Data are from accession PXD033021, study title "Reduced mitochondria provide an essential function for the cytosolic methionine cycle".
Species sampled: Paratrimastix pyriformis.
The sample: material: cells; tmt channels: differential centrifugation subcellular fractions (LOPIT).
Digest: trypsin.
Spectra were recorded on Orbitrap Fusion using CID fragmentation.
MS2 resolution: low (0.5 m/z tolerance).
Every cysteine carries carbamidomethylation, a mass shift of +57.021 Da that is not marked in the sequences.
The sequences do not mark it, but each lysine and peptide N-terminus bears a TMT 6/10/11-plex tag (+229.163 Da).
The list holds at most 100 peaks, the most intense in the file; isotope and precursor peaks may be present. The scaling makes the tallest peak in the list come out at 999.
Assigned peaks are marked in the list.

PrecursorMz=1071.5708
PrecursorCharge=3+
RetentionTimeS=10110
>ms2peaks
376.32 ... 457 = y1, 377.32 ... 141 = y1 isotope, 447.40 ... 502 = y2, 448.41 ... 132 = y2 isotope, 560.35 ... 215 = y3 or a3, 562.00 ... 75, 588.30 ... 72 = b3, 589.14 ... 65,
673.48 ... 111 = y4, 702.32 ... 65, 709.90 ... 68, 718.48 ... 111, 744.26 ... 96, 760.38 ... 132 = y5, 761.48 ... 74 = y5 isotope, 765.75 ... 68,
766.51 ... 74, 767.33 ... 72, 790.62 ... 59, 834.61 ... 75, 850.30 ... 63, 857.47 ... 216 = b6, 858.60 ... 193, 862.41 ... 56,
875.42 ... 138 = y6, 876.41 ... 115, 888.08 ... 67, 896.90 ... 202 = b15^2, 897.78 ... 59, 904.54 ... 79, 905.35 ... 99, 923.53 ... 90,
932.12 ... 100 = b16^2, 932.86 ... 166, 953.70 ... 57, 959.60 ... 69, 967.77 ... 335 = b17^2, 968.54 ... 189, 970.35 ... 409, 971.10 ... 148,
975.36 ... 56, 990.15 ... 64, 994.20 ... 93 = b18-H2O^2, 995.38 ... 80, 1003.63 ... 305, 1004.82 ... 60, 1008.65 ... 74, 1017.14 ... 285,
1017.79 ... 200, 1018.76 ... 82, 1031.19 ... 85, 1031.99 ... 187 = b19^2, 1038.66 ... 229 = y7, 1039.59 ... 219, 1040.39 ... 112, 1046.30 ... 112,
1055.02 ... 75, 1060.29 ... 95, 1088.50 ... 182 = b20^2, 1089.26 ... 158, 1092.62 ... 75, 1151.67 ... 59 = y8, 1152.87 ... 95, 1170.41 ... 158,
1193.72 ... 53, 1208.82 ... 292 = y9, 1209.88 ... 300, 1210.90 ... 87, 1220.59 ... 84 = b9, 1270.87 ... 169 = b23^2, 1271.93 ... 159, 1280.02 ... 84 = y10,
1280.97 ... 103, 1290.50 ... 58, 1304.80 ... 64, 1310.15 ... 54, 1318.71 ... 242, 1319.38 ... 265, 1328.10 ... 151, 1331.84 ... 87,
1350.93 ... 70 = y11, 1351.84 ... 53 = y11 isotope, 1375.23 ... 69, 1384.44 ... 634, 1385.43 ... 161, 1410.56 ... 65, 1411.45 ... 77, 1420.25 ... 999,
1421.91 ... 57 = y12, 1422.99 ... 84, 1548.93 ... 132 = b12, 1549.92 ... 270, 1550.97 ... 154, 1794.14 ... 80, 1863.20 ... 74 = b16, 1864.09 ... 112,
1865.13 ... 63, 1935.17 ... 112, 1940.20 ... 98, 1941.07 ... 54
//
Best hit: ATWGVLSM[+15.9949]ENTIGDAAAAGIYDSLLAK (confidence 0.99)
Elemental formula: C137[13C]8H232N32[15N]2O45S | Theoretical neutral mass: 3211.6841 Da | Matched intensity: 32% | Cleavages seen: 15 of 26 | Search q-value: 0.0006 | Taxon: Paratrimastix pyriformis | Order taken from the database: A1-W3, G4-L6, S7-E9, N10-I12, G13-A15